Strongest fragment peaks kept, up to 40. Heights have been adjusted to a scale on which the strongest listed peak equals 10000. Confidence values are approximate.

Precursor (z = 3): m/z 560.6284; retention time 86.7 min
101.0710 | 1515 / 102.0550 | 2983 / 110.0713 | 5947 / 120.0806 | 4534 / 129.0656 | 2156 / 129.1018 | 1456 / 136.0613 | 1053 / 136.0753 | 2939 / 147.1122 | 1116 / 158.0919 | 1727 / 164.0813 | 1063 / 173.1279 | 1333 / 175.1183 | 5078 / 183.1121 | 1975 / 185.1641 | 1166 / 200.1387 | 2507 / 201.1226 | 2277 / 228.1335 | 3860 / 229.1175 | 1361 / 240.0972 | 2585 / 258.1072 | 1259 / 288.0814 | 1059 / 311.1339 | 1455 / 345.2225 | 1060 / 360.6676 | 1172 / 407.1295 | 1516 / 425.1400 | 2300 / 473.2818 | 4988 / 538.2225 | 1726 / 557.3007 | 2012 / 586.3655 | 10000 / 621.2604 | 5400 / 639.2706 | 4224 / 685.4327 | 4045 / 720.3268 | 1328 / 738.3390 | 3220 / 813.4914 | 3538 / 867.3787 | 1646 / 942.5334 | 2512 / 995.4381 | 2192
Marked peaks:
- 175.1183: y1 +R
- 473.2818: y4 +NIA
- 586.3655: y5 +I
- 685.4327: y6 +V
- 813.4914: y7 +Q
- 942.5334: y8 +E
- 425.1400: b4
- 538.2225: b5 +L
- 639.2706: b6 +T
- 738.3390: b7 +V
- 867.3787: b8 +E
- 995.4381: b9 +Q
- 158.0919: y1-NH3
- 407.1295: b4-H2O
- 621.2604: b6-H2O
- 311.1339: b6-H2O++
- 720.3268: b7-H2O
- 360.6676: b7-H2O++
- 173.1279: internal TV-CO
- 183.1121: internal TV-H2O
- 200.1387: internal QV-CO
- 201.1226: internal TV
- 228.1335: internal QV
- 229.1175: internal DL
- 240.0972: internal EQ-H2O
- 258.1072: internal EQ
- 288.0814: internal N[Deamidated]GD
- 101.0710: immonium Q
- 102.0550: immonium E
- 110.0713: immonium H
Call: HN[Deamidated]GDLTVEQVINIAR
How sure: strong
Other candidates: n/a
Elemental formula: C71H118N22O25
Theoretical neutral mass: 1678.8638 Da
Intensity explained: 82%
Backbone bonds with an ion: 9 of 14
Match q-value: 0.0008
Source protein: Large ribosomal subunit protein uL11 (bma-rpl-12, A0A1I9G4B5)
Organism: Brugia malayi
Measured neutral mass: 1678.863 Da
Residues whose order the peaks leave open: H1-D4, N12-A14

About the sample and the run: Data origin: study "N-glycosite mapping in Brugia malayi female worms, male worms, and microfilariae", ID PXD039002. organism=Brugia malayi. Sample details: material: microfilariae; time: microfilariae; treatment: PNGase F deglycosylation in 18O water; extract: total tryptic peptides (no enrichment). Proteolysis: trypsin. The measurements used Q Exactive as the mass spectrometer and HCD for fragmentation.